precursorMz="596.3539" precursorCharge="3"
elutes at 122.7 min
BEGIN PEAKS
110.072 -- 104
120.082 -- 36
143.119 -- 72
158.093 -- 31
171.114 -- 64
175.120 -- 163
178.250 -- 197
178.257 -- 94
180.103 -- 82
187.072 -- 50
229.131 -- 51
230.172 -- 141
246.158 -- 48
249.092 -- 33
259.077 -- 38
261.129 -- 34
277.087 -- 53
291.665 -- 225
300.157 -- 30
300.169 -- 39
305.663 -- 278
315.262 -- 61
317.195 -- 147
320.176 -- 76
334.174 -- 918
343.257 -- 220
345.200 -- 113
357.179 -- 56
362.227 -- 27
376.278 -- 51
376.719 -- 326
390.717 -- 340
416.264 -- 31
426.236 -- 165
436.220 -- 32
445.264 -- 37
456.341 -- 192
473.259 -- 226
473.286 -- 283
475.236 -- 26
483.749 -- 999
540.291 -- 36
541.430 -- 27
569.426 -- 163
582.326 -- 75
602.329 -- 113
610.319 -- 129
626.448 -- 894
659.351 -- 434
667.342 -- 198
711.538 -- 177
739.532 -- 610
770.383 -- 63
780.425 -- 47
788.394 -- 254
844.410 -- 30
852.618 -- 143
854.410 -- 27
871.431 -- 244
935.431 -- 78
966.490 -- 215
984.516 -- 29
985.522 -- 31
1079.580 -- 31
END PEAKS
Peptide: (tmt)-LLLGLLM(ox)EGEGVAAR
Est. probability: 99%
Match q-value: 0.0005
Neutral mass: 1786.040 Da
Assignments: y1-NH3 at 158.093, y1 at 175.120, y2-NH3 at 229.131, tag ion at 230.172, y2 at 246.158, y3-NH3 at 300.169, a1 at 315.262, y3 at 317.195, b1 at 343.257, internal EGVA at 357.179, y4 at 416.264, b2 at 456.341, y5 at 473.286, a3 at 541.430, b3 at 569.426, y6 at 602.329, b4 at 626.448, y7 at 659.351, a5 at 711.538, b5 at 739.532, y8-H2O at 770.383, y8 at 788.394, b6 at 852.618, y9-CH4SO at 871.431, y9 at 935.431, y10-CH4SO at 984.516, y10-CH4SO+i at 985.522

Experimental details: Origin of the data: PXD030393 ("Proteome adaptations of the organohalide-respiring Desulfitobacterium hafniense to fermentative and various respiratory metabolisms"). Sample origin: Desulfitobacterium hafniense DCB-2. Sample details: strain: DCB-2; material: cells; extract: OFF-Gel peptide fraction; fraction: 02. Proteins were subjected to digestion with trypsin. Note that the data were acquired on Orbitrap Fusion Lumos with HCD fragmentation.